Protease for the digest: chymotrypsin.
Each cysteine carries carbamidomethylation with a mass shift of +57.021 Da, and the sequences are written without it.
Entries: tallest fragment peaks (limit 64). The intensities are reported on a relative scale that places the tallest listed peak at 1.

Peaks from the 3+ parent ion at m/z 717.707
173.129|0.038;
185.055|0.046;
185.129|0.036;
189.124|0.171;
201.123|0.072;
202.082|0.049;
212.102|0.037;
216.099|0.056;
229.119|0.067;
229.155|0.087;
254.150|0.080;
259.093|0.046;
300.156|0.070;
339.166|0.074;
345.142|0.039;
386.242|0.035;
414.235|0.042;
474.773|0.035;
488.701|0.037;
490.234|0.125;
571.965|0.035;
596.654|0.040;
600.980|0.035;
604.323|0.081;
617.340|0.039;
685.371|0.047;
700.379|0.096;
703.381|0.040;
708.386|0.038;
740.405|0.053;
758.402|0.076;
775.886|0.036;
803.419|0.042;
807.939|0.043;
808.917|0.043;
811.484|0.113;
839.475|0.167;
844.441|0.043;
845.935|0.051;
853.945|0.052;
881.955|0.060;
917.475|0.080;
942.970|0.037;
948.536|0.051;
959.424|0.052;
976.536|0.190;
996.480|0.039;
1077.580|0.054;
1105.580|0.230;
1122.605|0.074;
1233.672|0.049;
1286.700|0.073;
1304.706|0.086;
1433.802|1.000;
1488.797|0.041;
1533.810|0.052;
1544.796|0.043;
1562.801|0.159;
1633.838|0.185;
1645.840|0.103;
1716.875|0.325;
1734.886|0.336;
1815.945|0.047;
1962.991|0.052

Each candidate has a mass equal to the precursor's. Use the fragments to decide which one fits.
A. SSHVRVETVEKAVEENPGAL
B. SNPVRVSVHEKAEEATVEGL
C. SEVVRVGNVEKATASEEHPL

Answer: B (SNPVRVSVHEKAEEATVEGL). Matching the b and y ions to the spectrum gives 0 for A, 14 for B and 2 for C.

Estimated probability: 99%
Assignments:
internal TV-CO: 173.129
b2-NH3+: 185.055
y2+: 189.124
internal TV: 201.123
b2+: 202.082
internal NP: 212.102
internal VE: 229.119
internal EE: 259.093
y3-H2O+: 300.156
b11++: 617.340
b7+: 740.405
b15-NH3++: 808.917
a8+: 811.484
b8+: 839.475
b17++: 917.475
a9+: 948.536
b9+: 976.536
a10+: 1077.580
b10+: 1105.580
b11+: 1233.672
b12-H2O+: 1286.700
b12+: 1304.706
b14-H2O+: 1544.796
b14+: 1562.801
b15+: 1633.838
b16-H2O+: 1716.875
b16+: 1734.886
b17-H2O+: 1815.945
b18+: 1962.991